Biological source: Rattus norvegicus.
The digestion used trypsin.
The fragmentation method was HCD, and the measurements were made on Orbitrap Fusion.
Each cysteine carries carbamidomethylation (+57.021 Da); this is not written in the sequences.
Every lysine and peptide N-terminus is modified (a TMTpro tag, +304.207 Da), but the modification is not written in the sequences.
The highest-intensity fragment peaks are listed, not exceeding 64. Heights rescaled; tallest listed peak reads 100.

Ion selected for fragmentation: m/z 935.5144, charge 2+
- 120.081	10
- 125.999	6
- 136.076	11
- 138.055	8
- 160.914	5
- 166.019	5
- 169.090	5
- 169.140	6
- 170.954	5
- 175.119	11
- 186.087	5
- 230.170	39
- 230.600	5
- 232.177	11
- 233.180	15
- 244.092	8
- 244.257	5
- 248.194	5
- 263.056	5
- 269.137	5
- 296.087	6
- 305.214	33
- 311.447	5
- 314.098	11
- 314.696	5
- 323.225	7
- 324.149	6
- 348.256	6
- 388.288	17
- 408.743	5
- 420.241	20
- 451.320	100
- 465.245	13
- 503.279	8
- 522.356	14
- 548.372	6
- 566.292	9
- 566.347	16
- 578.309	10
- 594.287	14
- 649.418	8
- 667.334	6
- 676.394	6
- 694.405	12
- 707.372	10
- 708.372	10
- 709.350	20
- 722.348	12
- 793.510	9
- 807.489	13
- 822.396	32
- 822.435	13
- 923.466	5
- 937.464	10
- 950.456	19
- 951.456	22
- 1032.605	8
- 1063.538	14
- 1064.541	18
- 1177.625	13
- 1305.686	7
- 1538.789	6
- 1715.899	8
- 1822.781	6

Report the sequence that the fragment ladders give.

A neutral mass of 1869.014 Da follows from the precursor at m/z 935.5144 with charge 2+.

y series read C-terminus first; origin at water plus a proton (19.018):
y1 451.320: +432.302 = K(+304.21)
y2 566.347: +115.027 = D
y3 694.405: +128.058 = Q
y4 807.489: +113.084 = L/I
What remains between the final y ion and the whole peptide (MH+)? 1062.53 = a stretch of undetermined residues

b ions, from the N-terminus, starting at a proton (1.007):
b1 465.245: +464.238 = C(+57.02) with the terminal +304.21
b2 594.287: +129.042 = E
b3 707.372: +113.085 = L/I
b4 822.396: +115.024 = D
b5 950.456: +128.060 = Q
b6 1063.538: +113.082 = L/I

The matched peptide is CELDQLLQDK, calculated mass 1869.016 Da. Caveat: nothing in these steps tells L from I.

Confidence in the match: very strong, 99%
Matched peaks:
y1 451.320
cleaved tag 305.214
b4 822.396
b5 isotope 951.456
b5 950.456
b6 isotope 1064.541
y2 566.347
b2 594.287
b6 1063.538
y4 807.489
b1 465.245
y3 694.405
b3 707.372
a2 566.292
y3-H2O 676.394